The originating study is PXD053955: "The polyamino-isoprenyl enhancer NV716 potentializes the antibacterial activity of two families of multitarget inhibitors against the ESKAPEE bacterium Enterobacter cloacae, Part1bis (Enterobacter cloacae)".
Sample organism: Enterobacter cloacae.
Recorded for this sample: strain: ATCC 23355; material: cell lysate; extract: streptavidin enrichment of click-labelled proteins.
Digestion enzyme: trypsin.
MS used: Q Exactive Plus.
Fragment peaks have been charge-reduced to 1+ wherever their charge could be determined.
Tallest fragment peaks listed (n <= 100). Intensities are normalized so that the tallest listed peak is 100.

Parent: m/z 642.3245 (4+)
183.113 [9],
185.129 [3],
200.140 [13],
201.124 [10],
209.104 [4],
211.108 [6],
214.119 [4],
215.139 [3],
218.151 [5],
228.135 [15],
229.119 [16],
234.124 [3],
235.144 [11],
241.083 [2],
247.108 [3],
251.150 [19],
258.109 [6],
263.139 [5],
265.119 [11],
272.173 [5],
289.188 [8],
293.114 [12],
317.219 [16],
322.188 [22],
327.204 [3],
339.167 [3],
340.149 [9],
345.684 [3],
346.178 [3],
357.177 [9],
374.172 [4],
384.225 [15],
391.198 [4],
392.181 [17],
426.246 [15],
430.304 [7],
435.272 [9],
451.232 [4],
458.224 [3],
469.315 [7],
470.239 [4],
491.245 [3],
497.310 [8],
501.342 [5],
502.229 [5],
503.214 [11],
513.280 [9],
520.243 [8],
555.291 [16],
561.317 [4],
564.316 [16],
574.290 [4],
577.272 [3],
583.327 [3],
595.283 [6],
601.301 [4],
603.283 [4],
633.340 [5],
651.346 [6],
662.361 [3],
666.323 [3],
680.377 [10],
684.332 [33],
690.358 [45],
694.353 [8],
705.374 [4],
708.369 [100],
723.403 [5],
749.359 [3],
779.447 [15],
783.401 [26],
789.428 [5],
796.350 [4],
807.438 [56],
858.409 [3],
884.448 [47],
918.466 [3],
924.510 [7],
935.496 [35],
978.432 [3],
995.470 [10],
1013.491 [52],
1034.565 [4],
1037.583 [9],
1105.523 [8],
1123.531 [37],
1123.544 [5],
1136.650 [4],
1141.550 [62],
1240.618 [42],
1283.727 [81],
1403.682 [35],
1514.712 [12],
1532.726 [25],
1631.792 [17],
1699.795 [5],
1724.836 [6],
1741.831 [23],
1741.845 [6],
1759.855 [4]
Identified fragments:
185.13  int(AL)
200.14  y2-18
201.12  y2-17
209.10  int(HA)
211.11  int(VE-18)
218.15  y2
228.14  int(VQ)
229.12  int(VE)
235.14  int(YV-28)
251.15  b2
258.11  int(QE)
263.14  int(YV)
265.12  int(EY-28)
289.19  y3
293.11  int(EY)
322.19  b3
327.20  int(VQV)
339.17  int(QVE-18)
345.68  b7-18^2
357.18  int(QVE)
374.17  int(VEY-18)
384.23  int(GVQV)
391.20  int(YVQ)
392.18  int(VEY)
426.25  y4
435.27  b4
451.23  int(HALE)
458.22  int(VQET)
520.24  int(QVEY)
555.29  y5
564.32  b5
633.34  b6-18
651.35  b6
666.32  y6-18
680.38  a7
684.33  y6
690.36  b7-18
708.37  b7
779.45  a8
783.40  y7
789.43  b8-18
807.44  b8
884.45  y8
918.47  b9-17
935.50  b9
1013.49  y9
1034.57  b10
1123.54  y10-18
1141.55  y10
1240.62  y11
1403.68  y12
1514.71  y13-18
1532.73  y13
1631.79  y14
1741.85  y15-18
1759.86  y15
Leading candidate: LHALESGVQVEYVQETVEEHAAK
Certainty: 99%
Modified residues: none; Elemental formula: C112H176N30O39; Share of listed intensity explained: 72%; Backbone bonds with an ion: 20 of 22; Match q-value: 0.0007; Species: Enterobacter cloacae